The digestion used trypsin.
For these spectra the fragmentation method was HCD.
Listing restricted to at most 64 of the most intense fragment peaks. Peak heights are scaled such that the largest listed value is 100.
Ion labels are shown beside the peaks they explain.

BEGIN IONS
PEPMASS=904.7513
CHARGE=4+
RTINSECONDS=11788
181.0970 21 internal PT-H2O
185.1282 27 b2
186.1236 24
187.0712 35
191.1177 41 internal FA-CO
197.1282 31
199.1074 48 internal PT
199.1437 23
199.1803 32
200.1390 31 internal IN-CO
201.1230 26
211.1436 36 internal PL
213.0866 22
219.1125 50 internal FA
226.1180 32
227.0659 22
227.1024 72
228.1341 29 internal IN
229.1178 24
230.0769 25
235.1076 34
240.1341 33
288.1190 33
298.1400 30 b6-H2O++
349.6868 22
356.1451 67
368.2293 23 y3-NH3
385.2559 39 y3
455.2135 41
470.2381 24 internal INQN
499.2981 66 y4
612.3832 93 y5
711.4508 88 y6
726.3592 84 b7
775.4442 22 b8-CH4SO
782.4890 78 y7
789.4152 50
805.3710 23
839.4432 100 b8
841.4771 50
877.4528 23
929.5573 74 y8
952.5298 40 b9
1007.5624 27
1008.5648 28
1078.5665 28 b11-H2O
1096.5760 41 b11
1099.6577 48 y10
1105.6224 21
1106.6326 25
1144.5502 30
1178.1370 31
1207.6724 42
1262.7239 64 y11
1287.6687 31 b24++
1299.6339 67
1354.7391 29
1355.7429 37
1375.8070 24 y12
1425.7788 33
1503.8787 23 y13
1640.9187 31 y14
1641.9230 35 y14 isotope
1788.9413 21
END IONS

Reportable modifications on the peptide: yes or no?
Yes. To report: oxidation on M5.

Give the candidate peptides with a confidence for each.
{"IAHSM(+15.99)GIIIGSPTINQNIVHQIYGIFAVLNPLR": "99%"}

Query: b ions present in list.
b2, b7, b8, b9, b11 and b24.

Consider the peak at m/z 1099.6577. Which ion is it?
It is y10 at m/z 1099.6577: the last 10 residues (GIFAVLNPLR), charge 1+.